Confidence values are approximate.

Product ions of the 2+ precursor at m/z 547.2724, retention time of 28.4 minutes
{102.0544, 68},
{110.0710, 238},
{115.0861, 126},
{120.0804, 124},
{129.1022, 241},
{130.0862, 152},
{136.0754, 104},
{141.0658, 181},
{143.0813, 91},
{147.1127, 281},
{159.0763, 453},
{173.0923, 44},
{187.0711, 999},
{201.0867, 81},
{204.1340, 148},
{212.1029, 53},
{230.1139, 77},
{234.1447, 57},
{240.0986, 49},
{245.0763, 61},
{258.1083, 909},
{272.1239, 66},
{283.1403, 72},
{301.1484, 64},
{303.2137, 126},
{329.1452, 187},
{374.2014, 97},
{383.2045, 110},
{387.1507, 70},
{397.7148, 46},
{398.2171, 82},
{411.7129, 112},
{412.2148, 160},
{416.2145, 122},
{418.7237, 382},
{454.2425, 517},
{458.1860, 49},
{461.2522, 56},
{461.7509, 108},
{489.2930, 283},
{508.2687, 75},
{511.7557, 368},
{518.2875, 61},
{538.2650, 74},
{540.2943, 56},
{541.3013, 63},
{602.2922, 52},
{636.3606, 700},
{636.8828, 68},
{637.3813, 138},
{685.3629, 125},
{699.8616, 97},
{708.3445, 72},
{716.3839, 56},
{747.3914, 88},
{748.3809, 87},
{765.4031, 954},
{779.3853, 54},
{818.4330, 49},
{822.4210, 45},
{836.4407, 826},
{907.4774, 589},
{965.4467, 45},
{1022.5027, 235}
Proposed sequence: ADAAEFWRK - 99%
Modifications: none | Elemental formula: C50H72N14O14 | Theoretical neutral mass: 1092.5352 Da | Matched intensity: 79% | Cleavages seen: 8 of 8 | Order not shown by the fragments: none
Peak annotations:
  187.0711 b2
  765.4031 y5
  258.1083 b3
  836.4407 y6
  636.3606 y4
  907.4774 y7
  454.2425 y7^2
  159.0763 a2
  418.7237 y6^2
  511.7557 y8^2
  489.2930 y3
  147.1127 y1
  129.1022 y1-H2O
  1022.5027 y8
  329.1452 b4
  130.0862 y1-NH3
  115.0861 int. AA-CO
  303.2137 y2
  120.0804 imm. F
  383.2045 y5^2
  374.2014 y5-H2O^2
  143.0813 int. AA
  747.3914 y5-H2O
  748.3809 y5-NH3
  201.0867 int. AE
  230.1139 a3
  538.2650 precursor-H2O^2
  387.1507 int. DAAE
  102.0544 imm. E
  272.1239 int. AAE
  301.1484 a4
  818.4330 y6-H2O
  458.1860 b5
  240.0986 b3-H2O
  173.0923 int. AE-CO

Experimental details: The origin of the sample is Homo sapiens. The proteins had been digested by trypsin. Fragmentation: HCD.